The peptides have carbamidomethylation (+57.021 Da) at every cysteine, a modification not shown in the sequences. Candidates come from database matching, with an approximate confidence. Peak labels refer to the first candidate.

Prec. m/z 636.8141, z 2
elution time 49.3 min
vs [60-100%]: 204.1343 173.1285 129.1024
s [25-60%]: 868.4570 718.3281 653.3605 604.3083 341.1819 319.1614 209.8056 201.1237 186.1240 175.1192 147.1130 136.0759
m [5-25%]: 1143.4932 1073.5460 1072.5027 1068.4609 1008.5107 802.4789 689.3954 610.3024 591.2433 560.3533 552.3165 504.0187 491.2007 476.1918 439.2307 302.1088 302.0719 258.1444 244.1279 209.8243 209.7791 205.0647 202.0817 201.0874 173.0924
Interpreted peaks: {"173.1285": "a2", "868.4570": "y7", "341.1819": "b4-CH4SO", "175.1192": "y1", "136.0759": "Y immonium", "653.3605": "y5", "201.1237": "b2", "439.2307": "y3", "552.3165": "y4", "1072.5027": "y9", "1008.5107": "y9-CH4SO", "258.1444": "b3"}
Candidate peptides:
1. SLGM(ox)SQTLTYR 99%
Precursor mass error: -3.4 ppm | Intensity explained: 36% | Cleavages seen: 7 of 10 | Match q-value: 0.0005 | From protein: ABC transporter permease (BSQ49_07810, A0A3S6QV14) | Residues: 393-403 | Protein's organism: Liquorilactobacillus hordei | Neutral mass: 1271.614 Da

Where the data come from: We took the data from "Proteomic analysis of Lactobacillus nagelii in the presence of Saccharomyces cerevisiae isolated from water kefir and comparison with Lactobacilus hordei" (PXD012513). Experimental condition: organism: Liquorilactobacillus hordei; strain: TMW 1.1822; material: whole culture cells; treatment: none (single culture); time: 10 hour; medium: water kefir medium. Protease for the digest: trypsin. Run on Q Exactive HF, fragmented with HCD.